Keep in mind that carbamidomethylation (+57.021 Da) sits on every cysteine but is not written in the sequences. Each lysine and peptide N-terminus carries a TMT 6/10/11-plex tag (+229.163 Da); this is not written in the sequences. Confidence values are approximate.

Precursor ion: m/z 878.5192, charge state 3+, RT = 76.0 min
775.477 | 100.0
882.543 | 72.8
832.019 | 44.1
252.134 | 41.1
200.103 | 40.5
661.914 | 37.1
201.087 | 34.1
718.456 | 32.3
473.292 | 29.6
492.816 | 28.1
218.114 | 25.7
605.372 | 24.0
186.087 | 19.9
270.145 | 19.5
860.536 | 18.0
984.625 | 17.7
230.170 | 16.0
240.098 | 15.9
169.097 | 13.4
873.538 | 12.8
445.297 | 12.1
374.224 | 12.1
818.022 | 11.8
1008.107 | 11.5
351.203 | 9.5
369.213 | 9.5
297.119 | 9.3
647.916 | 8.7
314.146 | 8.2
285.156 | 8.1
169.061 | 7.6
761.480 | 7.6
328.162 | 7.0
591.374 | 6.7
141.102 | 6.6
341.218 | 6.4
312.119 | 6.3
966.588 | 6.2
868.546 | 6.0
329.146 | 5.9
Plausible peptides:
* GSVPGKPGALLNITPATVVGQQA (prob. 0.99)
Modifications: only the fixed ones; Molecular formula: C112[13C]8H203N29[15N]2O34; Mass error: +1.5 ppm; Bonds covered: 11 of 22; Protein: Large ribosomal subunit protein uL3 (rplC, Q31L07); Protein positions: 191-213; Order not shown by the fragments: G1-S2, P4-K6, P7-A9, P15-A16, T17-Q21, Q22-A23
Identified fragments:
- 141.102: int PA-CO
- 169.097: int PA
- 186.087: int GQ
- 200.103: y2-H2O
- 201.087: y2-NH3
- 218.114: y2
- 230.170: tag ion
- 252.134: int TPA-H2O
- 270.145: int TPA
- 285.156: int VGQ
- 314.146: int GQQ
- 328.162: y3-H2O
- 329.146: y3-NH3
- 341.218: int LLN
- 369.213: int PATV
- 374.224: b2
- 445.297: a3
- 473.292: b3
- 492.816: b6^2
- 605.372: b9^2
- 661.914: b10^2
- 718.456: b11^2
- 775.477: b12^2
- 832.019: b13^2
- 873.538: b14-H2O^2
- 882.543: b14^2
- 966.588: b16^2
- 984.625: b6
- 1008.107: b17-H2O^2

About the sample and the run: The biological material was derived from Synechococcus elongatus PCC 7942 = FACHB-805. Peptides were generated by digestion with trypsin. The spectra were recorded on Q Exactive HF.